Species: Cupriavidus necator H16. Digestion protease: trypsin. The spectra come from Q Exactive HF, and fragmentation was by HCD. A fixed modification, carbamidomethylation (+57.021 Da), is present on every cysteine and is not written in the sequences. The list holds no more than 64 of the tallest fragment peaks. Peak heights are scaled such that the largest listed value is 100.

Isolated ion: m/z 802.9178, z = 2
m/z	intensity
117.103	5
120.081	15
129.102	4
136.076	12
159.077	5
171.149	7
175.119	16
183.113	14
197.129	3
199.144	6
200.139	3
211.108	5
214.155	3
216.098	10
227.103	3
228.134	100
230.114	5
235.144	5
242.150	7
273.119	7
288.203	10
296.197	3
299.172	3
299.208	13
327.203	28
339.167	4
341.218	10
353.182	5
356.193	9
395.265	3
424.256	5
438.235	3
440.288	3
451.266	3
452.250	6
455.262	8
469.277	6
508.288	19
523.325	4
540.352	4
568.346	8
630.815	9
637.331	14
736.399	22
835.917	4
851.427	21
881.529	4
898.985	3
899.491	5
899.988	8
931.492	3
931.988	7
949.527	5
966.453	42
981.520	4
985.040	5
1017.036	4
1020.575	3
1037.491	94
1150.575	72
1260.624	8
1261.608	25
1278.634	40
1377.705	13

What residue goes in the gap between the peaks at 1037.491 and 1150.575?
Difference 113.084, in line with leucine or isoleucine (L/I) (residue mass 113.084).

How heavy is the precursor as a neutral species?
Result 1603.821 Da; calc: (m/z − 1.00728) × 2.

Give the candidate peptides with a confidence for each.
GAVVQLADDVEGYLR
Estimated confidence: 0.99

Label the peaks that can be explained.
136.076 (imm. Y), 171.149 (int. VV-CO), 175.119 (y1), 199.144 (int. VV), 200.139 (a3), 214.155 (int. QL-CO), 228.134 (b3), 242.150 (int. QL), 288.203 (y2), 299.208 (a4), 327.203 (b4), 341.218 (int. VQL), 438.235 (b5-NH3), 440.288 (int. VVQL), 451.266 (y3), 455.262 (b5), 508.288 (y4), 540.352 (a6), 568.346 (b6), 630.815 (y11-H2O^2), 637.331 (y5), 736.399 (y6), 851.427 (y7), 966.453 (y8), 1037.491 (y9), 1150.575 (y10), 1260.624 (y11-H2O), 1261.608 (y11-NH3), 1278.634 (y11), 1377.705 (y12)

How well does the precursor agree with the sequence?
Compared with the calculated m/z (802.9176), the error amounts to +0.3 ppm.

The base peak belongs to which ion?
The peak at m/z 228.134 belongs to b3, i.e. the first 3 residues (GAV), charge 1+.

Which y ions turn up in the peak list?
y1, y2, y3, y4, y5, y6, y7, y8, y9, y10, y11 and y12.

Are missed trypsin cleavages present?
None.